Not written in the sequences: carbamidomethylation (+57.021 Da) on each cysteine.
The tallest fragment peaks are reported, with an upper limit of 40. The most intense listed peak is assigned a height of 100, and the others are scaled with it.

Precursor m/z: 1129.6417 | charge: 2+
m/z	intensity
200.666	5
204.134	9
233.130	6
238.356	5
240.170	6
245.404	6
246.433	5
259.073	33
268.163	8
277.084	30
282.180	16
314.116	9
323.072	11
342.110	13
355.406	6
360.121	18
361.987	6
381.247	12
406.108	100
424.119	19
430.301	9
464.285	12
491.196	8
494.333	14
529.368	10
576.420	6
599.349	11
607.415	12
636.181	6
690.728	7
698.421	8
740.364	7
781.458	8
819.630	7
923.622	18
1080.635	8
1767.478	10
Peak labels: {"y2+": 204.134, "b2-H2O+": 259.073, "internal LPG": 268.163, "b2+": 277.084, "internal PIA": 282.180, "b3-CH4SO+": 360.121, "internal LPGI": 381.247, "b3-H2O+": 406.108, "b3+": 424.119, "y4+": 430.301, "internal PIAIV": 494.333, "y5+": 529.368, "internal PIAIVL": 607.415, "b7-CH4SO+": 740.364, "y9+": 923.622}
Putative peptide: EM[Oxidation]M[Oxidation]LPGILTIGFPIAIVLLGK (strong)
Modified residues: oxidation on M2 and oxidation on M3
Theoretical neutral mass: 2257.2830 Da
Mass error: -6.3 ppm
Matched intensity: 65%
Backbone bonds with an ion: 6 of 20
Species: Flavobacterium johnsoniae
Order not shown by the fragments: E1-M2, L4-F12, P13-I16, G20-K21

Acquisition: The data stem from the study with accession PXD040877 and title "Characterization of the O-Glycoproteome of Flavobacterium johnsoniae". The biological source of the sample is Flavobacterium johnsoniae UW101. Sample details: strain: UW101; material: soluble fraction; extract: SDS-PAGE gel bands, trypsin digest. Enzyme used for proteolysis: trypsin. Acquired on Orbitrap Fusion Lumos.